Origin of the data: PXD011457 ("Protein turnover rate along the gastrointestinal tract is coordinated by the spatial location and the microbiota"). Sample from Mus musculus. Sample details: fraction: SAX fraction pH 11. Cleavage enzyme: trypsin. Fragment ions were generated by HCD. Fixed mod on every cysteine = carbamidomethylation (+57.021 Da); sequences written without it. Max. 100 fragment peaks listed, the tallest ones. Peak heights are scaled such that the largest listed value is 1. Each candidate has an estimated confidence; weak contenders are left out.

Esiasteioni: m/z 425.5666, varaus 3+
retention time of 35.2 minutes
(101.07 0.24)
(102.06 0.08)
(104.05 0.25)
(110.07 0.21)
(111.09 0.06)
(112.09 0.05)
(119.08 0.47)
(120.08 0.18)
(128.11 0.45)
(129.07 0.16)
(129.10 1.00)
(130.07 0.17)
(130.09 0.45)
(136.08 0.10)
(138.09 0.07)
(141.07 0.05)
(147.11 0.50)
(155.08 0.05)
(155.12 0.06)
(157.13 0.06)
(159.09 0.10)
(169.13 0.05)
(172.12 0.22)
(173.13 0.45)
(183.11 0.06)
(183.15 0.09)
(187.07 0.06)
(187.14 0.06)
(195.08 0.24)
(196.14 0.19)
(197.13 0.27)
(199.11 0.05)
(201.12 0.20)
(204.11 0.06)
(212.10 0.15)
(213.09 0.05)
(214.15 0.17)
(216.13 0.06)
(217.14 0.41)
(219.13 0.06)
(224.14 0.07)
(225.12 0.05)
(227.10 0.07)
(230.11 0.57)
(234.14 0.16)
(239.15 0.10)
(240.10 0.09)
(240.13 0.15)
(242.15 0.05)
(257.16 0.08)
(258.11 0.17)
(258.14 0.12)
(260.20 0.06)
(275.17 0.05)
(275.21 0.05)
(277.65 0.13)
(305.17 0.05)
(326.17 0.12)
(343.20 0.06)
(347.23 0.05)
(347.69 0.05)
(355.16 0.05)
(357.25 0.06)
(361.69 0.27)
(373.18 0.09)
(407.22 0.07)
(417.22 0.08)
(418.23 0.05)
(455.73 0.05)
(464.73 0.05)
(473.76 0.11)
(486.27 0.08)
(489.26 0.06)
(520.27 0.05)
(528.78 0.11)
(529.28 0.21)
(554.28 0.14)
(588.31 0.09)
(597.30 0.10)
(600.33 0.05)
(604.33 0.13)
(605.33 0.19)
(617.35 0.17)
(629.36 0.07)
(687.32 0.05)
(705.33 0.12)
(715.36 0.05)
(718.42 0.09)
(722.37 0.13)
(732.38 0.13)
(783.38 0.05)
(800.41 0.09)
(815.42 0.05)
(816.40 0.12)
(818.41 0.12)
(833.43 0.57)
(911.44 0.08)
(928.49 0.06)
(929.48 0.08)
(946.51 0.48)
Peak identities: 147.11: y1, 275.17: y2, 138.09: y2^2, 617.35: y4, 732.38: y5, 833.43: y6, 417.22: y6^2, 946.51: y7, 473.76: y7^2, 588.31: y9^2, 201.12: b2, 129.10: y1-H2O, 130.09: y1-NH3, 257.16: y2-H2O, 258.14: y2-NH3, 600.33: y4-NH3, 815.42: y6-H2O, 816.40: y6-NH3, 929.48: y7-NH3, 528.78: y8-H2O^2, 529.28: y8-NH3^2, 183.11: b2-H2O, 173.13: a2, 343.20: int. TQL, 373.18: int. TDR, 486.27: int. LTDR, 101.07: imm Q, 112.09: imm R-NH3, 159.09: imm W
Matches:
1. VTQLTDRWQK: confident
PTMs: none
Intensity explained: 40%
Cleavages seen: 8 of 9
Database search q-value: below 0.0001
From protein: Desmoplakin (Dsp, E9Q557)
Position in protein: 872-881
Precursor neutral mass: 1273.678 Da